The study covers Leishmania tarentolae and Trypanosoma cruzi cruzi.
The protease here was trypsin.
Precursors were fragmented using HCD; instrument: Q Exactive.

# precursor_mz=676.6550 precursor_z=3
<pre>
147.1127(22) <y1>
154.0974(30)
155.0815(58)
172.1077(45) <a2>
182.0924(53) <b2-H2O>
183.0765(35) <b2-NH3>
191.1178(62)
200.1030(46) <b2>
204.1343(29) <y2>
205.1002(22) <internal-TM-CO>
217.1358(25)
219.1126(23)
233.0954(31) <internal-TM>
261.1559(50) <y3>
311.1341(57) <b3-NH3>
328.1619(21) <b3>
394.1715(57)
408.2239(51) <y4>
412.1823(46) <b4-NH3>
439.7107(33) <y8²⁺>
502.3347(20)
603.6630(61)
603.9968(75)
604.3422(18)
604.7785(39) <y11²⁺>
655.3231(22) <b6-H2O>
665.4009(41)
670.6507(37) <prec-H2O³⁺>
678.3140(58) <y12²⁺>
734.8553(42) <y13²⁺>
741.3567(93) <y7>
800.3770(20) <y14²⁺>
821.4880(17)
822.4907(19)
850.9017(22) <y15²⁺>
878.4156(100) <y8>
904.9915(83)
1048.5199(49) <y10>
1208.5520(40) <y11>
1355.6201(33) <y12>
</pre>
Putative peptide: QAQTMLFC[+57.0215]GIHGFEFGGK
Estimated probability: 99%
Monoisotopic mass: 2026.9393 Da
Precursor mass error: +1.9 ppm
Bonds covered: 13 of 17
Taxon: Leishmania tarentolae
Order not shown by the fragments: Q1-A2, G9-I10, G12-E14